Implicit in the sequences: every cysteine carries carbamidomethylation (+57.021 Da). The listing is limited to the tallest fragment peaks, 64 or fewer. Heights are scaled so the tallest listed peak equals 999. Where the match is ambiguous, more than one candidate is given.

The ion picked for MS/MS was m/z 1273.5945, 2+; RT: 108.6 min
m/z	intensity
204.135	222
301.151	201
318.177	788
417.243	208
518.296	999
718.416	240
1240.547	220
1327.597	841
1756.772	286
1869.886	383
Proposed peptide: YDSVGGVLDAEISYDEDSITVNGK
Match confidence: highly likely
PTMs: none; Calculated monoisotopic mass: 2545.1708 Da; Precursor mass error: +1.4 ppm; Cleavages seen: 7 of 23; Protein: Type I glyceraldehyde-3-phosphate dehydrogenase (gap, A0ACD4B9X8); Order taken from the database: Y1-I12, Y14-D17, S18-I19, G23-K24
Assignments: y2 at 204.135 | y3 at 318.177 | y4 at 417.243 | y5 at 518.296 | y7 at 718.416 | y11 at 1240.547 | y12 at 1327.597 | y3-NH3 at 301.151

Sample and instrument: The sample under study is from Microbacterium sp. Experimental condition: strain: Viu2A. Digested with trypsin. Mass spectrometer: Q Exactive HF.